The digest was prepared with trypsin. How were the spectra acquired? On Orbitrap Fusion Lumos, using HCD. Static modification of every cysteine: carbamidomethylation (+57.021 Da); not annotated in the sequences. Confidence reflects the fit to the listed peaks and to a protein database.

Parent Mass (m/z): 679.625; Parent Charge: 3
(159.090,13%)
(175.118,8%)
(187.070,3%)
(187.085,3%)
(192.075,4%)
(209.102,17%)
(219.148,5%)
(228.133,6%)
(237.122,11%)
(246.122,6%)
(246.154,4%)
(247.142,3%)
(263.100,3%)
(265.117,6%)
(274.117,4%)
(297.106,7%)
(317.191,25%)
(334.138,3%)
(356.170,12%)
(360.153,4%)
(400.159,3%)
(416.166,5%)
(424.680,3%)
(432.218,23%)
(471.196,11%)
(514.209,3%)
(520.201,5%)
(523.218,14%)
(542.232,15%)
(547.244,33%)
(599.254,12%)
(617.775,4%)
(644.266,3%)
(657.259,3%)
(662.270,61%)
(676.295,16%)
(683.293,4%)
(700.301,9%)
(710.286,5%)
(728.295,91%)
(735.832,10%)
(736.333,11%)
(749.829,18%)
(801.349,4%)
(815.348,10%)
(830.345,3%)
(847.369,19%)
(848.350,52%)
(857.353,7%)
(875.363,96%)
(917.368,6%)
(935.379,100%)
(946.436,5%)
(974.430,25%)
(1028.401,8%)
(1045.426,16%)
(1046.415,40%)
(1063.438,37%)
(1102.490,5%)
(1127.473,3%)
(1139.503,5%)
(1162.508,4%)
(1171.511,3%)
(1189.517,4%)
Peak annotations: 175.12 = y1 +R, 246.15 = y2 +A, 317.19 = y3 +A, 432.22 = y4 +D, 547.24 = y5 +D, 662.27 = y6 +D, 848.35 = y7 +W, 424.68 = y7^2, 935.38 = y8 +S, 1063.44 = y9 +Q, 1162.51 = y10 +V, 209.10 = b2 +AH, 356.17 = b3 +F, 471.20 = b4 +D, 542.23 = b5 +A, 599.25 = b6 +G, 728.30 = b7 +E, 875.36 = b8 +F, 974.43 = b9 +V, 1102.49 = b10 +Q, 1189.52 = b11 +S, 265.12 = y5-H2O^2, 644.27 = y6-H2O, 830.35 = y7-H2O, 416.17 = y7-NH3^2, 917.37 = y8-H2O, 1045.43 = y9-H2O, 1046.42 = y9-NH3, 523.22 = y9-H2O^2, 710.29 = b7-H2O, 857.35 = b8-H2O, 1171.51 = b11-H2O, 700.30 = a7, 847.37 = a8, 946.44 = a9, 187.07 = int DA, 219.15 = int FV-CO, 228.13 = int VQ, 246.12 = int SW-CO, 247.14 = int FV, 263.10 = int FD, 274.12 = int SW, 334.14 = int FDA, 400.16 = int HFD, 159.09 = immonium W
Sequences that fit: {"AHFDAGEFVQSWDDDAAR": 0.99}
Elemental formula: C89H121N25O31 | Calculated monoisotopic mass: 2035.8660 Da | Neutral mass: 2035.853 Da | Stretches of unproven order: A1-H2